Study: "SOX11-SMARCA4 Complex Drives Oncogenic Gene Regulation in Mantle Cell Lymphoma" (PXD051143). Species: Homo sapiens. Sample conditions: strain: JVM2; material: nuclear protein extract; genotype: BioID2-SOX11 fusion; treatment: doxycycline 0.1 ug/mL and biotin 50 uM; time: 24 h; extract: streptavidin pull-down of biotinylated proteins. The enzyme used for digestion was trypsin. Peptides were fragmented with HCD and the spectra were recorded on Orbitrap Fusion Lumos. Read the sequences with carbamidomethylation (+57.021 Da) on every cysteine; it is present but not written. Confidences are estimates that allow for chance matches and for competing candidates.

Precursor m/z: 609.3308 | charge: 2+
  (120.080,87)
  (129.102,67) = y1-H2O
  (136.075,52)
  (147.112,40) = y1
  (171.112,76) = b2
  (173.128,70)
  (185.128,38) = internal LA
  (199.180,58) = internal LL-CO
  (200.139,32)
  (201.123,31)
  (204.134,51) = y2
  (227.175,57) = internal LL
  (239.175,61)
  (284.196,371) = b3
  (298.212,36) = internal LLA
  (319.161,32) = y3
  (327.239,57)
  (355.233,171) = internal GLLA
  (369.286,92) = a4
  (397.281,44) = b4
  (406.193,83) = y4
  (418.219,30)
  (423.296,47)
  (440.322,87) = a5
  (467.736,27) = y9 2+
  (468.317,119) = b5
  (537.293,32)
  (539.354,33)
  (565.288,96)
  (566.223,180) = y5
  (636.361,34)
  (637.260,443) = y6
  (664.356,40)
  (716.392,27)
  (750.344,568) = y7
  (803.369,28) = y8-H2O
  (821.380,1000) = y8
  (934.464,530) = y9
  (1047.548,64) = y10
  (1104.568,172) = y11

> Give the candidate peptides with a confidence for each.
- LGLLALACSDGK, probability 99%

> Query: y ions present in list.
y1, y2, y3, y4, y5, y6, y7, y8, y9, y10 and y11.

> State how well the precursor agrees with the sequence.
Theory gives m/z 609.3316; the error is then -1.2 ppm.